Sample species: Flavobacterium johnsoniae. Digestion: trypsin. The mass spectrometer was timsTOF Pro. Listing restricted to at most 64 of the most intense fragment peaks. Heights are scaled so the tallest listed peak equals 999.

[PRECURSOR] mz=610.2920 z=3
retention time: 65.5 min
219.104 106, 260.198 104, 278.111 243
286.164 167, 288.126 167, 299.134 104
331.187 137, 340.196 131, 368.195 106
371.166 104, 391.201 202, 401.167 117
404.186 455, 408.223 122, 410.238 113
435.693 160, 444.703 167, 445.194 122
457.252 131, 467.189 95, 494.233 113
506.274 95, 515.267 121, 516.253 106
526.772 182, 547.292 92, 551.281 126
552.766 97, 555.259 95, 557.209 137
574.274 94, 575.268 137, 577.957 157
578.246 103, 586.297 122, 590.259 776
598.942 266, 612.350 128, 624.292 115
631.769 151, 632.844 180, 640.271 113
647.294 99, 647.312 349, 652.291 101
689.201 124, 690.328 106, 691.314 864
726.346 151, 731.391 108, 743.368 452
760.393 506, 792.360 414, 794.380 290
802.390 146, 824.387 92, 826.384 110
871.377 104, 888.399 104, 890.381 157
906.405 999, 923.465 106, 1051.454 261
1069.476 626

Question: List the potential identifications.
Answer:
  FNATVNLYNTTWNDR [99%]

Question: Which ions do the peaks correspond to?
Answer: {"278.111": "int. YN", "404.186": "y3", "444.703": "y7-H2O++", "445.194": "y7-NH3++", "515.267": "b5-H2O", "516.253": "b5-NH3", "590.259": "y4", "647.312": "b6", "691.314": "y5", "743.368": "b7-NH3", "760.393": "b7", "792.360": "y6", "888.399": "y7-H2O", "906.405": "y7", "923.465": "b8", "1051.454": "y8-H2O", "1069.476": "y8"}

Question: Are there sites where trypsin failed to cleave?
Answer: No site was missed.

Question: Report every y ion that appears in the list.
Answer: y3, y4, y5, y6, y7 and y8.